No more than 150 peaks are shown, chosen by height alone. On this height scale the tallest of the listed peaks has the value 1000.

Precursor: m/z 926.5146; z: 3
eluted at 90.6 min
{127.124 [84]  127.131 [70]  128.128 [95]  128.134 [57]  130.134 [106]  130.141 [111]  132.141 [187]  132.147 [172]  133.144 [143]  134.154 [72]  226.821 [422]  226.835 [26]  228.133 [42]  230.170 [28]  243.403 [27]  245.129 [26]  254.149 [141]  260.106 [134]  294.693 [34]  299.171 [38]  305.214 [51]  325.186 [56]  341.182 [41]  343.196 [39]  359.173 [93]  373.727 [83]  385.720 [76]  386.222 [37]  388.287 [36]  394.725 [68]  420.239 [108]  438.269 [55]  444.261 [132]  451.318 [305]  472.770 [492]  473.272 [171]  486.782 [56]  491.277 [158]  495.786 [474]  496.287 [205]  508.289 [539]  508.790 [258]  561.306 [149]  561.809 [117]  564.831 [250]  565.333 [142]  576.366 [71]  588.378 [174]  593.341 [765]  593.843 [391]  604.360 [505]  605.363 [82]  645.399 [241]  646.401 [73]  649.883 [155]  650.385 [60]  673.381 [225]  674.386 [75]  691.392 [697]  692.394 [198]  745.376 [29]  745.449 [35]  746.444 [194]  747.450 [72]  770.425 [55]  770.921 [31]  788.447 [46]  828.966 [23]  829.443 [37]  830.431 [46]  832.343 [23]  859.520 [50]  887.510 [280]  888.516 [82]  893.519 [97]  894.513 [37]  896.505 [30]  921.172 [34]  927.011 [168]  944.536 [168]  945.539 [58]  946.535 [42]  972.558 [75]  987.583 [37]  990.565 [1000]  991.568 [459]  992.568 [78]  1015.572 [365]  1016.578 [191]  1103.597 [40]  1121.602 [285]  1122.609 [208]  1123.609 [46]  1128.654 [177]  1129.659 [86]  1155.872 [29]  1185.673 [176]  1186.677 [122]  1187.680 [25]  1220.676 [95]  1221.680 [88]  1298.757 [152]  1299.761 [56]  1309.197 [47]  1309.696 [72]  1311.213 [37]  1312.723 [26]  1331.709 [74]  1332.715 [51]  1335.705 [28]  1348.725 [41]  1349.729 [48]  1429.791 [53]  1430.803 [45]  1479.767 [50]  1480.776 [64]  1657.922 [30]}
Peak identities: 451.32 is y1 +K(+304.21), 588.38 is y2 +H, 294.69 is y2 2+, 645.40 is y3 +G, 746.44 is y4 +T, 373.73 is y4 2+, 893.52 is y5 +F, 990.57 is y6 +P, 495.79 is y6 2+, 1121.60 is y7 +M, 561.31 is y7 2+, 1220.68 is y8 +V, 1348.73 is y9 +Q, 1479.77 is y10 +M, 420.24 is b1 +(+304.21)-D, 491.28 is b2 +A, 604.36 is b3 +I, 691.39 is b4 +S, 788.45 is b5 +P, 887.51 is b6 +V, 944.54 is b7 +G, 1015.57 is b8 +A, 1128.65 is b9 +L, 1185.67 is b10 +G, 1298.76 is b11 +L, 1429.79 is b12 +M, 972.56 is y6-H2O, 486.78 is y6-H2O 2+, 1103.60 is y7-H2O, 1331.71 is y9-NH3, 673.38 is b4-H2O, 770.43 is b5-H2O, 576.37 is a3, 859.52 is a6, 228.13 is internal QV, 245.13 is internal LM, 254.15 is internal PVG, 260.11 is internal MQ, 299.17 is internal GALG, 325.19 is internal PVGA, 341.18 is internal SPVG, 359.17 is internal MQV, 438.27 is internal PVGAL, 305.21 is cleaved tag, 127.12 is reporter, 127.13 is reporter, 128.13 is reporter, 128.13 is reporter, 130.13 is reporter, 130.14 is reporter, 132.14 is reporter, 132.15 is reporter, 133.14 is reporter, 134.15 is reporter, 496.29 is y6 2+ isotope, 561.81 is y7 2+ isotope, 605.36 is b3 isotope, 646.40 is y3 isotope, 674.39 is b4-H2O isotope, 692.39 is b4 isotope, 747.45 is y4 isotope, 888.52 is b6 isotope, 945.54 is b7 isotope, 946.54 is b7 2nd isotope, 991.57 is y6 isotope, 992.57 is y6 2nd isotope, 1016.58 is b8 isotope, 1122.61 is y7 isotope, 1123.61 is y7 2nd isotope, 1129.66 is b9 isotope, 1186.68 is b10 isotope, 1187.68 is b10 2nd isotope, 1221.68 is y8 isotope, 1299.76 is b11 isotope, 1332.72 is y9-NH3 isotope, 1349.73 is y9 isotope, 1430.80 is b12 isotope, 1480.78 is y10 isotope
ID: (+304.21)-DAISPVGALGLMQVMPFTGHK(+304.21), probability 99%
Molecular formula: C113[13C]14H207N27[15N]4O33S2
Calculated mass: 2776.5265 Da
Precursor error: -1.6 ppm
Matched intensity: 69%
Backbone bonds with an ion: 20 of 20
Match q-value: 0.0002
Source protein: Soluble lytic murein transglycosylase (Bd2711, Q6MJQ8)
Residues: 643-663
Taxon: Bdellovibrio bacteriovorus
Observed mass: 2776.522 Da
Stretches of unproven order: none

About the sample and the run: The sample material stems from Bdellovibrio bacteriovorus HD100. Experimental condition: strain: HD100 and K-12 MG1655; material: cell pellet; genotype: wild type; medium: Ca/HEPES buffer. Digestion: trypsin. Run on Orbitrap Fusion Lumos.